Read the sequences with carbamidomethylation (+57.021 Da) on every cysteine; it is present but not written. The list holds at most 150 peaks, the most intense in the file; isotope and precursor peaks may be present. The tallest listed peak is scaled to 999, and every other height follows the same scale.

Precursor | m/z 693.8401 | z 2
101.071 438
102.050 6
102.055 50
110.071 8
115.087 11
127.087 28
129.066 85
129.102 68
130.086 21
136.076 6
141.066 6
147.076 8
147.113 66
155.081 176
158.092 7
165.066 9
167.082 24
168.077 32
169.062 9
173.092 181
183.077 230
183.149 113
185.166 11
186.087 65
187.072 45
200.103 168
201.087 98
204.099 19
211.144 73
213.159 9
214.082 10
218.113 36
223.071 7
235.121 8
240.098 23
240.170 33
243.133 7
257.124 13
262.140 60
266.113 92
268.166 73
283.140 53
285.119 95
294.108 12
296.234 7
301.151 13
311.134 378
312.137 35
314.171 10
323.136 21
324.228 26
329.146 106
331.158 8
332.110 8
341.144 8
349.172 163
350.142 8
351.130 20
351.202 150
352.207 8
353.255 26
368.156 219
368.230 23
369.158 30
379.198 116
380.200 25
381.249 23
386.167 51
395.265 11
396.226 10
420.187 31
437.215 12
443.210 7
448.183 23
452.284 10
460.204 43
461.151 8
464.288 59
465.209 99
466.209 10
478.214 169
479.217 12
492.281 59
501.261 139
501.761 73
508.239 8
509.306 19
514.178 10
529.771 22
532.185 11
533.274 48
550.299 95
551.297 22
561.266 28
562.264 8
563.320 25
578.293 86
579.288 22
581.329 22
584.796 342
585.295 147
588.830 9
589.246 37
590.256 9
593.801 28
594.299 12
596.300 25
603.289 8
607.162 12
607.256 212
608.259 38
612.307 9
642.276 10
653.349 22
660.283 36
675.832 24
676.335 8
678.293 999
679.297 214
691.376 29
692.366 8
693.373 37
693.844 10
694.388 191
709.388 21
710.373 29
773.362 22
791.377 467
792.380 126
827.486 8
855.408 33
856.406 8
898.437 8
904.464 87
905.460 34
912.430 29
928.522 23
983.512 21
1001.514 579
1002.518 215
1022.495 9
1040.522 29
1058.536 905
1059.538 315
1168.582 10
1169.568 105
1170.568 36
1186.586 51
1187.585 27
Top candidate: EAQGPLIAEESDK 99%
PTMs: none | Calculated monoisotopic mass: 1385.6674 Da | Matched intensity: 82% | Bond coverage: 11 of 12
Peak labels: 101.07 -> imm Q | 102.06 -> a(1) | 127.09 -> internal GP-CO | 129.10 -> y(1)-H2O | 130.09 -> y(1)-NH3 | 147.11 -> y(1) | 155.08 -> internal GP | 158.09 -> internal QG-CO | 173.09 -> a(2) | 183.08 -> b(2)-H2O | 183.15 -> internal PL-CO | 186.09 -> internal QG | 200.10 -> internal AQ | 201.09 -> b(2) | 211.14 -> internal PL | 257.12 -> internal AQG | 262.14 -> y(2) | 268.17 -> internal GPL | 283.14 -> internal QGP | 301.15 -> a(3) | 311.13 -> b(3)-H2O | 312.14 -> b(3)-H2O 13C | 314.17 -> internal IAE | 324.23 -> internal PLI | 329.15 -> b(3) | 331.16 -> y(3)-H2O | 332.11 -> internal ESD | 349.17 -> y(3) | 368.16 -> b(4)-H2O | 369.16 -> b(4)-H2O 13C | 381.25 -> internal GPLI | 386.17 -> b(4) | 395.27 -> internal PLIA | 396.23 -> internal QGPL | 443.21 -> internal IAEE | 460.20 -> y(4)-H2O | 461.15 -> internal EESD | 465.21 -> b(5)-H2O | 466.21 -> b(5)-H2O 13C | 478.21 -> y(4) | 479.22 -> y(4) 13C | 501.26 -> y(9) 2+ | 501.76 -> y(9) 2+ 13C | 529.77 -> y(10) 2+ | 578.29 -> b(6)-H2O | 584.80 -> y(11)-H2O 2+ | 585.30 -> y(11)-H2O 2+ 13C | 589.25 -> y(5)-H2O | 593.80 -> y(11) 2+ | 594.30 -> y(11) 2+ 13C | 596.30 -> b(6) | 607.26 -> y(5) | 608.26 -> y(5) 13C | 653.35 -> internal PLIAEE | 660.28 -> y(6)-H2O | 678.29 -> y(6) | 679.30 -> y(6) 13C | 691.38 -> b(7)-H2O | 693.84 -> precursor 2+ | 709.39 -> b(7) | 773.36 -> y(7)-H2O | 791.38 -> y(7) | 792.38 -> y(7) 13C | 904.46 -> y(8) | 905.46 -> y(8) 13C | 983.51 -> y(9)-H2O | 1001.51 -> y(9) | 1002.52 -> y(9) 13C | 1040.52 -> y(10)-H2O | 1058.54 -> y(10) | 1059.54 -> y(10) 13C | 1168.58 -> y(11)-H2O | 1169.57 -> y(11)-NH3 | 1170.57 -> y(11)-NH3 13C | 1186.59 -> y(11) | 1187.59 -> y(11) 13C

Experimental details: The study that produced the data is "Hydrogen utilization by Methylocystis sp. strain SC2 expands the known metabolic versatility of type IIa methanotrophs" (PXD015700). Organism(s): Methylocystis hydrogenophila. Sample details: strain: SC2; material: cells. Proteolytic enzyme: trypsin. Spectra from Q Exactive.